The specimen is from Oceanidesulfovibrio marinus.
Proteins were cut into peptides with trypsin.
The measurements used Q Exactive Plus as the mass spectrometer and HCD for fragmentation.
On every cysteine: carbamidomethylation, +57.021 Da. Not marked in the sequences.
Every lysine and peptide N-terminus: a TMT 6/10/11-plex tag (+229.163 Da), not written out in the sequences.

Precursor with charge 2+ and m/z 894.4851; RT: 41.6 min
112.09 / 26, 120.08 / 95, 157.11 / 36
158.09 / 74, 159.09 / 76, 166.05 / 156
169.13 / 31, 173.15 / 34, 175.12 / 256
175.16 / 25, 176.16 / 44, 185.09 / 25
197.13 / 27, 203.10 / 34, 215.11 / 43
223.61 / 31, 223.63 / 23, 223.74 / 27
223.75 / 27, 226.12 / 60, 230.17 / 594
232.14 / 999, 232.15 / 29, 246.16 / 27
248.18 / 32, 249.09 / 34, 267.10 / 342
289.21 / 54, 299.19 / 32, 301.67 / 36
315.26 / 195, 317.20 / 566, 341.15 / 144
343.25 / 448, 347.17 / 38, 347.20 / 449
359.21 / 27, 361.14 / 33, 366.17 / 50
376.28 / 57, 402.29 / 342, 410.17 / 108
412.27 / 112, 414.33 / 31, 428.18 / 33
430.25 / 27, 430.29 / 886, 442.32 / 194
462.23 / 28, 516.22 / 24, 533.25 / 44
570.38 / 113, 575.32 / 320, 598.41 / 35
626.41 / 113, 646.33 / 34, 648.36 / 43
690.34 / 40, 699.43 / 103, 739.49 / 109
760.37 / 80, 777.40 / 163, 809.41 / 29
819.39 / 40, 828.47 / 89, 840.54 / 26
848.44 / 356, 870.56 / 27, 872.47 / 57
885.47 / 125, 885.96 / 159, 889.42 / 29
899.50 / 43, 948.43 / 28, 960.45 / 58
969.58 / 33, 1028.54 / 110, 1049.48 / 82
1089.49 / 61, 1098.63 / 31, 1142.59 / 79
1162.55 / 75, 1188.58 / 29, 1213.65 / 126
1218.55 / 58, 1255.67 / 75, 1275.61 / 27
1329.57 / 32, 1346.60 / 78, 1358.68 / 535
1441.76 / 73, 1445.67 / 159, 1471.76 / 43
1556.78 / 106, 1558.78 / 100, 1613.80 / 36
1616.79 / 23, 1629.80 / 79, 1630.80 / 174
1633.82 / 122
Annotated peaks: 175.12 (y1), 246.16 (y2), 347.20 (y3), 462.23 (y4), 575.32 (y5), 690.34 (y6), 819.39 (y7), 948.43 (y8), 1049.48 (y9), 1162.55 (y10), 1358.68 (y12), 1471.76 (y13), 317.20 (b1), 430.29 (b2), 626.41 (b4), 739.49 (b5), 840.54 (b6), 969.58 (b7), 1098.63 (b8), 1213.65 (b9), 1441.76 (b11), 157.11 (y1-H2O), 158.09 (y1-NH3), 412.27 (b2-H2O), 289.21 (a1), 402.29 (a2), 598.41 (a4), 885.47 (prec-H2O²⁺), 885.96 (prec-NH3²⁺), 169.13 (internal PV-CO), 197.13 (internal PV), 112.09 (R-NH3 immonium), 230.17 (tag ion)
Proposed peptides:
#1 SIPVLTEEDLDTAR | confident, 99%
Formula: C74[13C]4H131N18[15N]O28 | Theoretical neutral mass: 1786.9515 Da | Precursor error: +2.3 ppm | Matched intensity: 47% | Measured neutral mass: 1786.956 Da | Specificity: one end was not made by the enzyme | Order not shown by the fragments: P3-V4